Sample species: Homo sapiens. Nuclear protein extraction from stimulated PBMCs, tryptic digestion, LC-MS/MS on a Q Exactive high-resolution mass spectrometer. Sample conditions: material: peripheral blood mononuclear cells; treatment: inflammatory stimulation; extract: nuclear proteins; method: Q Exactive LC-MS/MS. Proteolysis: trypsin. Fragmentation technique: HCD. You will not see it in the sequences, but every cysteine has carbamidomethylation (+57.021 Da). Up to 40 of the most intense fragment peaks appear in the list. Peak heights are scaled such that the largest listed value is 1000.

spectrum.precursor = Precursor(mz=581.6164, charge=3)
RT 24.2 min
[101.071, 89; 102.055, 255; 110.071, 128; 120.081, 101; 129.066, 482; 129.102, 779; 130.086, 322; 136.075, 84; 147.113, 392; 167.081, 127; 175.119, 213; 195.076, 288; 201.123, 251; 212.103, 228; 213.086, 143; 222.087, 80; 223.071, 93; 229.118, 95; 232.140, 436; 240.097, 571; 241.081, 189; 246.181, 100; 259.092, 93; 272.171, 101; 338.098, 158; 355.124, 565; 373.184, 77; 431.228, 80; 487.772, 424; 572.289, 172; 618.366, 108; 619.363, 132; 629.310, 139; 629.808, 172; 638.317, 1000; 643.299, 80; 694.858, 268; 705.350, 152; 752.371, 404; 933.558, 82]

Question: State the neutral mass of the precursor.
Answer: 1741.827 Da, obtained as 3 × (m/z − 1.00728).

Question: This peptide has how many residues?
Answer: Number of residues: 15.

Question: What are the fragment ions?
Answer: 101.07 immonium Q, 102.06 immonium E, 175.12 y1+, 201.12 internal-DL-CO, 212.10 a2+, 222.09 b2-H2O+, 223.07 b2-NH3+, 229.12 internal-DL, 232.14 y2+, 240.10 b2+, 338.10 b3-NH3+, 355.12 b3+, 373.18 internal-RSE, 431.23 y7++, 487.77 y8++, 572.29 y10-NH3++, 629.31 y11-H2O++, 629.81 y11-NH3++, 638.32 y11++, 694.86 y12++, 705.35 y6+, 752.37 y13++

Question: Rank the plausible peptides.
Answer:
#1 (pyro)-QQDLDGELRSEKEGR (99%)

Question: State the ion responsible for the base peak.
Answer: The peak at m/z 638.317 is assigned to y11++, which represents the last 11 residues (DGELRSEKEGR), charge 2+.

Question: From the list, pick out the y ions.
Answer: y1, y2, y6, y7, y8, y11, y12 and y13.

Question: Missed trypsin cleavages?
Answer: 2 left uncut: after R9 and K12.